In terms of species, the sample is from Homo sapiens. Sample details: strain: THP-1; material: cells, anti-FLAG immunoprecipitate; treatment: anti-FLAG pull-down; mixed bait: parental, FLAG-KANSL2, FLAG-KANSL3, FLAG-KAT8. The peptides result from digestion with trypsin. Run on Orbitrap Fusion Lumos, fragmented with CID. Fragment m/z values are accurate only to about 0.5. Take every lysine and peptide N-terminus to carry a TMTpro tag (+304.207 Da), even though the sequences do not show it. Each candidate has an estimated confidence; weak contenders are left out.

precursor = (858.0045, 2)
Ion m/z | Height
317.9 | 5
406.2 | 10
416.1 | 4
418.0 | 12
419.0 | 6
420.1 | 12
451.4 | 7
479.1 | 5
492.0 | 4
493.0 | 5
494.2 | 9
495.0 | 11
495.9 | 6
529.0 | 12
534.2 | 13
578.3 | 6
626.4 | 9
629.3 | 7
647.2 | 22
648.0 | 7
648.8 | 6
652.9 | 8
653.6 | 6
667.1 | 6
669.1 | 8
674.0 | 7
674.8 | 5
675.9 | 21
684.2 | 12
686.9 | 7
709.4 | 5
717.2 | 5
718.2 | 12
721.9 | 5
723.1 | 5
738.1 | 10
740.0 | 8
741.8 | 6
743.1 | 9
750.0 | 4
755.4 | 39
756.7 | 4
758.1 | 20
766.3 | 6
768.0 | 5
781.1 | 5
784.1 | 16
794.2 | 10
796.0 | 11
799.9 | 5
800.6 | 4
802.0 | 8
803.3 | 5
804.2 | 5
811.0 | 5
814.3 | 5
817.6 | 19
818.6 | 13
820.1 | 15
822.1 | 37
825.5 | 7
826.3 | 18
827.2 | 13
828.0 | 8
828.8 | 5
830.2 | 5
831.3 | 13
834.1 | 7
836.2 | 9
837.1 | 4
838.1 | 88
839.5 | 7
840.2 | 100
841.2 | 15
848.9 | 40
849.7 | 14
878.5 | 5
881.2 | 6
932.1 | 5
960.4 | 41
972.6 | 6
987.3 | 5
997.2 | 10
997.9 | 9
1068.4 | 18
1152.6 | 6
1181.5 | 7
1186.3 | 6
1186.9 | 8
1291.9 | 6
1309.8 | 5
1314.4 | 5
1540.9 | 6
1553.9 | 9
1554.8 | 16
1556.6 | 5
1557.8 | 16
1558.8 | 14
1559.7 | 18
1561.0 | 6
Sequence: TQIALEPEQILR
Estimated probability: 99%
Modifications: only the fixed ones | Molecular formula: C70[13C]7H132N18[15N]2O23 | Monoisotopic mass: 1713.9950 Da | Precursor mass error: -0.3 ppm | Backbone bonds with an ion: 8 of 11 | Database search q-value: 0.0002 | Source protein: Programmed cell death protein 2 (PDCD2, Q16342) | Location: 246-257 | Protein's organism: Homo sapiens | Neutral mass: 1713.994 Da | Stretches of unproven order: P7-E8, Q9-L11
Interpreted peaks:
* 406.2 = b1
* 529.0 = y4
* 534.2 = b2
* 629.3 = b3-H2O
* 647.2 = b3
* 648.0 = b3 isotope
* 718.2 = b4
* 755.4 = y6
* 803.3 = a5
* 814.3 = b5-NH3
* 831.3 = b5
* 848.9 = parent-H2O++
* 960.4 = b6
* 997.2 = y8
* 1068.4 = y9
* 1181.5 = y10
* 1540.9 = b11